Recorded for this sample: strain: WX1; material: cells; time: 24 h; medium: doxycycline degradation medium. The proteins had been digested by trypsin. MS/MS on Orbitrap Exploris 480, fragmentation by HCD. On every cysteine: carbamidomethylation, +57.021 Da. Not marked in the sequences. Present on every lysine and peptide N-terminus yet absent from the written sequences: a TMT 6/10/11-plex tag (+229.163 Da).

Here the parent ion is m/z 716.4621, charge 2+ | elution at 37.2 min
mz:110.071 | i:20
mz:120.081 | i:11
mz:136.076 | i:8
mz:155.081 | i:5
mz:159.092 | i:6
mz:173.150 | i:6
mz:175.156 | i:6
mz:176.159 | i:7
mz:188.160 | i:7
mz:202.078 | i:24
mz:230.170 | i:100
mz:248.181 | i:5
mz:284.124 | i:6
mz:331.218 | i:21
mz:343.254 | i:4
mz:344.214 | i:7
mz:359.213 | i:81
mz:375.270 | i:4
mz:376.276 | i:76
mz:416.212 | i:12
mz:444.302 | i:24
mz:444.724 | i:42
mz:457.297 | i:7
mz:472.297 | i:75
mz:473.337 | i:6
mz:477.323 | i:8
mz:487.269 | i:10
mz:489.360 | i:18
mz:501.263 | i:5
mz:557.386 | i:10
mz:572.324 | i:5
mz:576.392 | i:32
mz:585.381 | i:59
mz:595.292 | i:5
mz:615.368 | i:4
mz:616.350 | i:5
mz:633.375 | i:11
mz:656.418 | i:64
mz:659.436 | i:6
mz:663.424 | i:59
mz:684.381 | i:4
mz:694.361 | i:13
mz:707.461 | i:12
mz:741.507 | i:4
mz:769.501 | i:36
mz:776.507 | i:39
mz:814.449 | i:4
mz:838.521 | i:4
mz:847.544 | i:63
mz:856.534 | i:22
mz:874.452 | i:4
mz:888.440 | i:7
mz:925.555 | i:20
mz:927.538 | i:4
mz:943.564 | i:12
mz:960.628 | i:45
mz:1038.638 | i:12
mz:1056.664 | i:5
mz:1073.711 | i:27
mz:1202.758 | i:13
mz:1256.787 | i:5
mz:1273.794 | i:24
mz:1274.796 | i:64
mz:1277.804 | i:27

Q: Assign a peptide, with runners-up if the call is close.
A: EIIALSSIK, very strong, 99%

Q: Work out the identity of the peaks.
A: 376.276 is y1, 489.360 is y2, 576.392 is y3, 663.424 is y4, 776.507 is y5, 847.544 is y6, 960.628 is y7, 1073.711 is y8, 359.213 is b1, 472.297 is b2, 585.381 is b3, 656.418 is b4, 769.501 is b5, 856.534 is b6, 943.564 is b7, 838.521 is b6-H2O, 925.555 is b7-H2O, 1038.638 is b8-H2O, 331.218 is a1, 444.302 is a2, 557.386 is a3, 741.507 is a5, 707.461 is p-H2O++, 230.170 is intact tag

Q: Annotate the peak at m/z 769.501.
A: m/z 769.501 is assigned as b5, that is, the first 5 residues (EIIAL), charge 1+.

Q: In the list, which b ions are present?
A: b1, b2, b3, b4, b5, b6 and b7.

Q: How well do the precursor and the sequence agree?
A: The calculated value is m/z 716.4630, and the resulting error is -1.2 ppm.